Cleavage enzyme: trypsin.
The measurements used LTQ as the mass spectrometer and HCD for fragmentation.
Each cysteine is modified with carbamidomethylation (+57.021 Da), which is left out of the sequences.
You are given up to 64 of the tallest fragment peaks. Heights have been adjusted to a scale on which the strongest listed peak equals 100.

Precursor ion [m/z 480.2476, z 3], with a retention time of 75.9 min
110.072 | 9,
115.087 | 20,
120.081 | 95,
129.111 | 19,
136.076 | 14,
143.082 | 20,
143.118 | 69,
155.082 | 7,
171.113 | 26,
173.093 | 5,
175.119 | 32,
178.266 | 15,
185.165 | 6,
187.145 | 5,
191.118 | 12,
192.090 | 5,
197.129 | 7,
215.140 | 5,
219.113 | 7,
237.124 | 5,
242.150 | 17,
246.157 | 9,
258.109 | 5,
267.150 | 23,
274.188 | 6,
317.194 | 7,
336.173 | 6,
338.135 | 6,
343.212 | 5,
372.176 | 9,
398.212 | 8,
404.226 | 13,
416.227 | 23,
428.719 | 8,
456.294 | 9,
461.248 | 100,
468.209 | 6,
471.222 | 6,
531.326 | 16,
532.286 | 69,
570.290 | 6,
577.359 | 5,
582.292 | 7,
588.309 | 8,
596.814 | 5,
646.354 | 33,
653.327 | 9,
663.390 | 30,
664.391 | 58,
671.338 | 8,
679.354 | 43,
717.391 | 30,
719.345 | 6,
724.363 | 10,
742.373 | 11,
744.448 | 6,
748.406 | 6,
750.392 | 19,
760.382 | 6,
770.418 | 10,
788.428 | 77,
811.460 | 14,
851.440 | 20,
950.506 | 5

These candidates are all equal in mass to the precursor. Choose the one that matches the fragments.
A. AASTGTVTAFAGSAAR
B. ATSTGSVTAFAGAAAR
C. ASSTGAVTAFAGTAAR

The answer is AASTGTVTAFAGSAAR, option A.

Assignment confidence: 0.99
Labelled peaks:
mz,ion
461.248,y5
120.081,immonium F
532.286,y6
679.354,y7
175.119,y1
143.082,b2
115.087,a2
851.440,y9
750.392,y8
404.226,y4
191.118,internal AF-CO
742.373,b9-H2O
246.157,y2
671.338,b8-H2O
317.194,y3
155.082,internal TA-H2O
219.113,internal AF
570.290,b7-H2O
471.222,b6-H2O
760.382,b9
950.506,y10
173.093,internal TA